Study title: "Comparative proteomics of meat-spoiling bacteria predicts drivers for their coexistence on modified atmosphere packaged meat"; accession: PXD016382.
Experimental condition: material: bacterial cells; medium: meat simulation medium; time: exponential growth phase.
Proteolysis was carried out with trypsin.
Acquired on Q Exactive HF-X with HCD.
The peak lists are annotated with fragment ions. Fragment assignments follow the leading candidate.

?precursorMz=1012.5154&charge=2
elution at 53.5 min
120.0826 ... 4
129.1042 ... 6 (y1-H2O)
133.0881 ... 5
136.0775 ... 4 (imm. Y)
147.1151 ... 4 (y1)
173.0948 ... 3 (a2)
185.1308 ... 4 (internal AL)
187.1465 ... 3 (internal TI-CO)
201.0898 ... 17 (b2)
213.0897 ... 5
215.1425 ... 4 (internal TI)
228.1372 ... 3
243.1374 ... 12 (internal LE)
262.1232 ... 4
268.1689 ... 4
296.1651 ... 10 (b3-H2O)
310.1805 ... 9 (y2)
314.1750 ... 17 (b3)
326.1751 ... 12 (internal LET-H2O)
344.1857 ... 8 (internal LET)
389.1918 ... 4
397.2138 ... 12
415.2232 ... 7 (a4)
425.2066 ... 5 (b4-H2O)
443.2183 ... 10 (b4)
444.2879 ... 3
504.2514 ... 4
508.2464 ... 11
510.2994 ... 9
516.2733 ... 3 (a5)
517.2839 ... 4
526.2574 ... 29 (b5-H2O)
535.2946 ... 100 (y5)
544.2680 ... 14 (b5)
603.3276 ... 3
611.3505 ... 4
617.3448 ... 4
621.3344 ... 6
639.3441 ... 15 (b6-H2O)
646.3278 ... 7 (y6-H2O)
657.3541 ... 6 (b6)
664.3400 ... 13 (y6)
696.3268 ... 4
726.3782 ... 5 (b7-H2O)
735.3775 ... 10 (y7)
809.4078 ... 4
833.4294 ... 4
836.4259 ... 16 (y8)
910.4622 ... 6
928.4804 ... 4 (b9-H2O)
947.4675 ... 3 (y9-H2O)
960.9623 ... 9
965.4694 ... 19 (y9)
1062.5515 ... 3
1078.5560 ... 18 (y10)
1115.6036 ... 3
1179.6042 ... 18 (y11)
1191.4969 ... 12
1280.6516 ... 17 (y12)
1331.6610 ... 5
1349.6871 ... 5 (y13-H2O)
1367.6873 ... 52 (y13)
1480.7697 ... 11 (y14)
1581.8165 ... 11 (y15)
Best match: EALETISTTLETAEPGAYK (confidence 90%)
Mods: none | Chemical formula: C88H142N20O34 | Share of listed intensity explained: 79% | Bonds covered: 15 of 18 | Taxon: Carnobacterium divergens | Residues the ladder does not order: E1-A2, P15-A17